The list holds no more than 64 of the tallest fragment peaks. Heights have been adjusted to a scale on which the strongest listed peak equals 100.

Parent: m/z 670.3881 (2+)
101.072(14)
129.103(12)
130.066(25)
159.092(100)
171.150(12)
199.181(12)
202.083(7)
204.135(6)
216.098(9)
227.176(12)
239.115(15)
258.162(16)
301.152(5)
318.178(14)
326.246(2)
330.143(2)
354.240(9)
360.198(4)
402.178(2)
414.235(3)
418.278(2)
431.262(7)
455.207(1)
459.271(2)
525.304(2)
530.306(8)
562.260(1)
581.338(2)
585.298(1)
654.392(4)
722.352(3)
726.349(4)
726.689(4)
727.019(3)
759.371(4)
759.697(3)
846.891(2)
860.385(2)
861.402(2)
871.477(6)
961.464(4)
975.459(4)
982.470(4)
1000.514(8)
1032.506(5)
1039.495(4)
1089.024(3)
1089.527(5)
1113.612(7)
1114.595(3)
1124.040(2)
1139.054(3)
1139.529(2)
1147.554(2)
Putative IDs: {"ILIENNIAVGQR": 0.90}
Mods: none | Mass error: -0.2 ppm | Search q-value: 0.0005 | Protein's organism: Plasmodium falciparum
Annotation:
101.072(14) <imm(Q)>
129.103(12) <unassigned>
130.066(25) <unassigned>
159.092(100) <unassigned>
171.150(12) <unassigned>
199.181(12) <a2>
202.083(7) <unassigned>
204.135(6) <unassigned>
216.098(9) <unassigned>
227.176(12) <b2>
239.115(15) <unassigned>
258.162(16) <unassigned>
301.152(5) <unassigned>
318.178(14) <unassigned>
326.246(2) <unassigned>
330.143(2) <unassigned>
354.240(9) <unassigned>
360.198(4) <y3>
402.178(2) <unassigned>
414.235(3) <unassigned>
418.278(2) <unassigned>
431.262(7) <unassigned>
455.207(1) <unassigned>
459.271(2) <y4>
525.304(2) <unassigned>
530.306(8) <y5>
562.260(1) <unassigned>
581.338(2) <unassigned>
585.298(1) <unassigned>
654.392(4) <unassigned>
722.352(3) <unassigned>
726.349(4) <unassigned>
726.689(4) <unassigned>
727.019(3) <unassigned>
759.371(4) <unassigned>
759.697(3) <unassigned>
846.891(2) <unassigned>
860.385(2) <unassigned>
861.402(2) <unassigned>
871.477(6) <y8>
961.464(4) <unassigned>
975.459(4) <unassigned>
982.470(4) <unassigned>
1000.514(8) <y9>
1032.506(5) <unassigned>
1039.495(4) <unassigned>
1089.024(3) <unassigned>
1089.527(5) <unassigned>
1113.612(7) <y10>
1114.595(3) <unassigned>
1124.040(2) <unassigned>
1139.054(3) <unassigned>
1139.529(2) <unassigned>
1147.554(2) <unassigned>

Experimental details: The sample was taken from Plasmodium falciparum 3D7. The sample was digested using trypsin. Fragmentation by HCD; spectra measured on Q Exactive HF-X.